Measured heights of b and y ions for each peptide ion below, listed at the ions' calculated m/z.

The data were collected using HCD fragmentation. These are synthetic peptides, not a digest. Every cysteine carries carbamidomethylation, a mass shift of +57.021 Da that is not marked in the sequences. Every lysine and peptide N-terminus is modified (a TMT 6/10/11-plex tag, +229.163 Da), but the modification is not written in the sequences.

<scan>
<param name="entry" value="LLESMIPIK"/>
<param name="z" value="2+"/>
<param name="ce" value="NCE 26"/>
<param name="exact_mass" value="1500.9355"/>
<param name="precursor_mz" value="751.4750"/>
<mz>343.254 376.276 456.338 489.360 585.381 586.413 672.413 699.497 803.453 830.537 916.538 917.569 1046.612 1126.674 1159.696</mz>
<y>220 220 180 20 270 1000 120 160 270 90 770 400 150 100 170</y>
<annotation>"b1+" "y1+" "b2+" "y2+" "b3+" "y3+" "b4+" "y4+" "b5+" "y5+" "b6+" "y6+" "y7+" "b8+" "y8+"</annotation>
</scan>

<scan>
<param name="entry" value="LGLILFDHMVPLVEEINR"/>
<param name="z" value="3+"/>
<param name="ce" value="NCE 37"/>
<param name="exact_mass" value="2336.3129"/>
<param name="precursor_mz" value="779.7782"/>
<mz>175.119 343.254 402.246 513.360 531.289 569.845 626.444 635.365 660.331 684.899 739.528 759.400 872.484 886.596 969.536 1001.623 1068.605 1138.682 1199.645 1336.704</mz>
<y>70 50 60 120 50 600 260 130 60 50 250 70 60 90 1000 820 250 30 130 30</y>
<annotation>"y1+" "b1+" "y3+" "b3+" "y4+" "b8++" "b4+" "b9++" "y5+" "b10++" "b5+" "y6+" "y7+" "b6+" "y8+" "b7+" "y9+" "b8+" "y10+" "y11+"</annotation>
</scan>

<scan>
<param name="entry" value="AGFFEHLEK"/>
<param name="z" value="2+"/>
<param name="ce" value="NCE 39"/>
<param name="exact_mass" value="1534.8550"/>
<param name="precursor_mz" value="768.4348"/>
<mz>301.207 358.229 376.276 378.234 459.737 505.318 618.402 652.366 755.461 781.408 884.504 918.467 1031.572 1160.594 1178.641 1235.662</mz>
<y>380 470 700 30 90 1000 500 430 430 850 110 450 220 120 70 60</y>
<annotation>"b1+" "b2+" "y1+" "y4++" "b6++" "y2+" "y3+" "b4+" "y4+" "b5+" "y5+" "b6+" "y6+" "b8+" "y7+" "y8+"</annotation>
</scan>

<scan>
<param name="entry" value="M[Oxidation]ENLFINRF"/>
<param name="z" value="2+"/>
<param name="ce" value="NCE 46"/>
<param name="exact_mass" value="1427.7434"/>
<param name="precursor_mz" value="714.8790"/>
<mz>166.086 322.187 436.230 549.314 620.291 696.383 733.375 809.467 923.510 1052.552</mz>
<y>254 492 349 873 905 540 571 302 1000 857</y>
<annotation>"y1+" "y2+" "y3+" "y4+" "b3+" "y5+" "b4+" "y6+" "y7+" "y8+"</annotation>
</scan>

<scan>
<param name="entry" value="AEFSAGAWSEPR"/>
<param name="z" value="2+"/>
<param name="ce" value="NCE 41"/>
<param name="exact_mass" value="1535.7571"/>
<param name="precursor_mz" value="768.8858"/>
<mz>175.119 272.172 301.207 401.214 430.250 488.246 577.318 664.350 674.326 735.387 745.363 792.409 802.384 863.446 873.421 960.453 1049.525 1107.522 1136.557 1236.564 1265.600</mz>
<y>310 1000 200 20 330 30 150 190 40 120 20 350 40 300 50 60 40 90 30 50 20</y>
<annotation>"y1+" "y2+" "b1+" "y3+" "b2+" "y4+" "b3+" "b4+" "y5+" "b5+" "y6+" "b6+" "y7+" "b7+" "y8+" "y9+" "b8+" "y10+" "b9+" "y11+" "b10+"</annotation>
</scan>

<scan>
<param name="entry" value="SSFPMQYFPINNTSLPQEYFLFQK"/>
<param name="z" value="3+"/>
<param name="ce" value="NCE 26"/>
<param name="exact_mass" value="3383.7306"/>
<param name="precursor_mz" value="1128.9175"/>
<mz>376.276 504.334 551.303 651.403 714.890 764.487 771.432 907.455 911.555 979.515 1070.518 1084.583 1203.661 1217.586 1427.723 1428.772 1541.857</mz>
<y>300 230 200 420 830 170 120 230 230 90 320 140 100 1000 110 1000 100</y>
<annotation>"y1+" "y2+" "b3+" "y3+" "y9++" "y4+" "y10++" "b6+" "y5+" "y14++" "b7+" "y16++" "y7+" "b8+" "b10+" "y9+" "y10+"</annotation>
</scan>

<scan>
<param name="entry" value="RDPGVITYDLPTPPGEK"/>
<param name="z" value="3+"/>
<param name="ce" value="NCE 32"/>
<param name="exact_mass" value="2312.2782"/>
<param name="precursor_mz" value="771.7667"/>
<mz>251.153 328.190 330.200 376.276 377.724 378.726 386.271 434.266 484.790 501.298 505.318 562.340 566.322 598.351 623.835 659.393 680.377 728.904 754.441 756.445 779.427 857.493 954.546 968.573 1067.630 1131.636 1246.663 1359.747 1557.847</mz>
<y>20 20 320 270 70 600 50 70 120 230 70 280 30 80 1000 660 100 30 80 680 20 70 100 30 20 20 520 50 20</y>
<annotation>"b2++" "b4++" "y4++" "y1+" "b5++" "y5++" "b1+" "b6++" "b7++" "b2+" "y2+" "y3+" "b8++" "b3+" "b9++" "y4+" "b10++" "b11++" "b5+" "y5+" "b12++" "y6+" "y7+" "b7+" "y8+" "b8+" "b9+" "b10+" "b12+"</annotation>
</scan>

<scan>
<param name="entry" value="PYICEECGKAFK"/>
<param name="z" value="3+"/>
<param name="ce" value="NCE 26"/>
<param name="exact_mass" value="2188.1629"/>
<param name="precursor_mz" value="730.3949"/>
<mz>376.276 490.286 504.834 523.344 584.849 594.381 603.370 649.371 793.907 798.402 833.920 850.449 892.444 907.455 931.981 1021.486</mz>
<y>670 480 350 470 1000 430 580 510 950 650 280 610 440 410 380 570</y>
<annotation>"y1+" "b2+" "y5++" "y2+" "y6++" "y3+" "b3+" "y7++" "y9++" "b9++" "b10++" "y10++" "b5+" "b11++" "y11++" "b6+"</annotation>
</scan>

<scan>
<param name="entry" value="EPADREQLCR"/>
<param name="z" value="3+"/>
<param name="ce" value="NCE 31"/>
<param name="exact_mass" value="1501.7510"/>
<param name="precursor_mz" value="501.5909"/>
<mz>175.119 335.150 359.213 399.719 431.222 448.234 527.303 528.270 572.780 576.292 584.812 642.330 664.827 705.335</mz>
<y>600 100 500 200 1000 200 200 200 900 200 300 600 500 200</y>
<annotation>"y1+" "y2+" "b1+" "b5++" "y6++" "y3+" "b3+" "b7++" "y9++" "y4+" "b8++" "b4+" "b9++" "y5+"</annotation>
</scan>